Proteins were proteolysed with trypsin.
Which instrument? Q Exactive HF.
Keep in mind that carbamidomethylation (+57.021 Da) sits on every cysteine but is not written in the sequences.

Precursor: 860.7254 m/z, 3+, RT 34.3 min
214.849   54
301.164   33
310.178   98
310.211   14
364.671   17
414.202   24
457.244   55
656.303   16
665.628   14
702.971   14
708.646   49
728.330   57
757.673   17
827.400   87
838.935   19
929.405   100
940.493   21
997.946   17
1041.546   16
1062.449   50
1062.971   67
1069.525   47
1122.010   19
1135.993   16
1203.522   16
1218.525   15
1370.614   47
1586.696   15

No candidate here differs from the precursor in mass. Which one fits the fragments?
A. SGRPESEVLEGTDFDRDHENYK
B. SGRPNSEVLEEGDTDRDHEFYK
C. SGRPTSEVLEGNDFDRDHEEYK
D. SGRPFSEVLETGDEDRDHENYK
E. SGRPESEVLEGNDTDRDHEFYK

(B)
Number of matched b and y ions: 3 for A, 15 for B, 4 for C, 3 for D and 9 for E.

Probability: 0.99
Fragment annotation:
929.405 b17^2
310.178 y2
827.400 b8
728.330 b7
457.244 y3
1062.449 b19^2
1370.614 b13
1069.525 b10
301.164 b3
414.202 b8^2
940.493 b9
997.946 b18^2
364.671 b7^2
1135.993 b20^2
1586.696 b15